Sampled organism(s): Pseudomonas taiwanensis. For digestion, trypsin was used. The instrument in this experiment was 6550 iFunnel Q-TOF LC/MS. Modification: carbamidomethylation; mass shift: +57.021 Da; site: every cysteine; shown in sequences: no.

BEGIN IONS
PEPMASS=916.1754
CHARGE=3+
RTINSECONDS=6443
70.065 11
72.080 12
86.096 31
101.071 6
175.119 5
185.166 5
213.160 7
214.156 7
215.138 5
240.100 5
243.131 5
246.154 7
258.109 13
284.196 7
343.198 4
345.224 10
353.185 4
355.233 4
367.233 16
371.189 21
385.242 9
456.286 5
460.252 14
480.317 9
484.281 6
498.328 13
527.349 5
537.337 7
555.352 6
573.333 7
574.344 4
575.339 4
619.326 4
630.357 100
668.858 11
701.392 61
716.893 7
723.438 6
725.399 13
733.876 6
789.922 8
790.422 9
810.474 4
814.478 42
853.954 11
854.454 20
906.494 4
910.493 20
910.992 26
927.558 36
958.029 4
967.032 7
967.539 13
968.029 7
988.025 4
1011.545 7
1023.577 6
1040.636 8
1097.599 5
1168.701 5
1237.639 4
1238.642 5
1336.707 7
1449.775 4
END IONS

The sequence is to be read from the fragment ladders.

Neutral precursor mass: 2745.504 Da, from m/z 916.1754 at charge 3+.

Reading from the C-terminal end, the y series starts at water plus a proton (19.018):
y1 175.119: +156.101 = R
y2 246.154: +71.035 = A
y3 345.224: +99.070 = V
y4 460.252: +115.028 = D
y5 573.333: +113.081 = L/I
y6 630.357: +57.024 = G
y7 701.392: +71.035 = A
y8 814.478: +113.086 = L/I
y9 927.558: +113.080 = L/I
y10 1040.636: +113.078 = L/I
y11 1168.701: +128.065 = Q
Going from the last y ion to the whole peptide (MH+): 1577.81 = a stretch of undetermined residues

Reading from the N-terminal end, the b series starts at a proton (1.007):
b2 213.160: +212.153 = tentatively L/I + V, order unknown
b3 284.196: +71.036 = A
b4 385.242: +101.046 = T
b5 498.328: +113.086 = L/I
b6 555.352: +57.024 = G
b8 723.438: +168.086 = tentatively A + P, order unknown
b9 810.474: +87.036 = S
b11 1011.545: +201.071 = tentatively N + S, order unknown
b13 1237.639: +226.094 = tentatively E + P, order unknown
b14 1336.707: +99.068 = V
b15 1449.775: +113.068 = L/I

Between the cleavages of b 1449.775 and y 1168.701, by the precursor mass: 129.04 = E

Result: <gap 212.153>ATLG<gap 168.086>S<gap 201.071><gap 226.094>VLEQLLLAGLDVAR, incomplete where a mass is shown. Each L may be isoleucine.

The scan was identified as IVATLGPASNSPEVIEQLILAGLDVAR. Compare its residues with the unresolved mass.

212.153 Da is IV, whose residues add up to 212.152.
168.086 Da is PA, whose residues add up to 168.090.
201.071 Da is NS, whose residues add up to 201.075.
226.094 Da is PE, whose residues add up to 226.095.
The peptide's calculated mass is 2745.528 Da.

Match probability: 0.99
Identified fragments: 175.12 y1; 246.15 y2; 345.22 y3; 460.25 y4; 573.33 y5; 630.36 y6; 701.39 y7; 814.48 y8; 927.56 y9; 1040.64 y10; 1168.70 y11; 213.16 b2; 284.20 b3; 385.24 b4; 498.33 b5; 555.35 b6; 723.44 b8; 810.47 b9; 1011.55 b11; 1237.64 b13; 1336.71 b14; 1449.78 b15; 367.23 b4-H2O; 480.32 b5-H2O; 537.34 b6-H2O; 906.49 b10-H2O; 185.17 a2; 910.49 precursor-NH3^3; 215.14 internal-TL; 240.10 internal-EQ-H2O; 258.11 internal-EQ; 343.20 internal-ATLG; 355.23 internal-QLI; 371.19 internal-IEQ; 70.07 imm(P); 72.08 imm(V); 86.10 imm(L/I); 101.07 imm(Q); 1238.64 b13+i